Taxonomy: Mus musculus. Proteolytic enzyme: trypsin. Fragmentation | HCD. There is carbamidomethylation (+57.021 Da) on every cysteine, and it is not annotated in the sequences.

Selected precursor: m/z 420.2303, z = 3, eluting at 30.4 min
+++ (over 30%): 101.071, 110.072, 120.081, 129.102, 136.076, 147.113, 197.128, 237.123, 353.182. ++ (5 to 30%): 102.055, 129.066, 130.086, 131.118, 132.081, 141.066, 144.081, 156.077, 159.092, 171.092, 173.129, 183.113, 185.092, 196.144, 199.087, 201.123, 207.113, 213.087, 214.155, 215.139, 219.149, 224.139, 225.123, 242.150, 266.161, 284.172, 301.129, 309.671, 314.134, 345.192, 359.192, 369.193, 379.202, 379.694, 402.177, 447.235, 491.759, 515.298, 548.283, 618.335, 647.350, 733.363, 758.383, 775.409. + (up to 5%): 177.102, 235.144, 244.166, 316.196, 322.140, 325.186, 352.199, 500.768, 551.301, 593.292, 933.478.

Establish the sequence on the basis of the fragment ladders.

A neutral mass of 1257.669 Da follows from the precursor at m/z 420.2303 with charge 3+.

y series from the C-terminal end, starting value H2O + H+ (19.018):
y1 147.113: +128.095 = K
y2 284.172: +137.059 = H
y3 447.235: +163.063 = Y
y4 548.283: +101.048 = T
y5 647.350: +99.067 = V
y6 775.409: +128.059 = Q
Between the last y ion and the whole peptide (MH+): 483.27 = an unread stretch

Result: <483.27>QVTYHK, incomplete where a mass is shown.

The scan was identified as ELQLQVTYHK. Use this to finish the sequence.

- ELQL: calculated 483.269, observed 483.27
The peptide's calculated mass is 1257.672 Da.

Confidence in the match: confident
Peak assignments: y(1) 147.113; y(2) 284.172; y(3) 447.235; y(4) 548.283; y(5) 647.350; y(6) 775.409; y(1)-H2O 129.102; y(1)-NH3 130.086; y(2)-H2O 266.161; y(6)-NH3 758.383; y(6)-H2O^2+ 379.202; y(6)-NH3^2+ 379.694; b(2)-H2O 225.123; b(3)-H2O 353.182; a(1) 102.055; a(2) 215.139; internal-TYH 402.177; Q immonium 101.071; H immonium 110.072; Y immonium 136.076